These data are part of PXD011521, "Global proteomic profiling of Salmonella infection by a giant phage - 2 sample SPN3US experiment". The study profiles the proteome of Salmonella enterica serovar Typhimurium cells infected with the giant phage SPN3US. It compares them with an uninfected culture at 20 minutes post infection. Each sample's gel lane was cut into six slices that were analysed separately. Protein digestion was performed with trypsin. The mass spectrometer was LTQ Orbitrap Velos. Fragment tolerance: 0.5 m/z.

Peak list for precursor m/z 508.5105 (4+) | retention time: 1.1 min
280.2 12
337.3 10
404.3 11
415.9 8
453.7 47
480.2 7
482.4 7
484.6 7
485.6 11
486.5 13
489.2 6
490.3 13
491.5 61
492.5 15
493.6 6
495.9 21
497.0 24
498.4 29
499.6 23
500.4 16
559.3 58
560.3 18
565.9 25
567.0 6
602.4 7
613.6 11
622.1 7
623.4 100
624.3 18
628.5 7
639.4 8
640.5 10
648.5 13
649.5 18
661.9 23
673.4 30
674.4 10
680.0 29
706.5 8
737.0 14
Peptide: HAPATHAISLMDLNPDSLK, fairly confident, 90%
Molecular formula: C88H143N25O28S
Calculated monoisotopic mass: 2030.0255 Da
Precursor error: -6.2 ppm
Matched intensity: 53%
Assigned peaks: 280.2: y_5 2+; 337.3: y_6 2+; 453.7: b_13 3+; 491.5: b_10-H2O 2+ or b_14 3+; 559.3: y_5; 560.3: y_5 13C; 565.9: b_11 2+; 623.4: b_12 2+; 673.4: y_6 or y_12 2+; 680.0: b_13 2+; 737.0: b_14 2+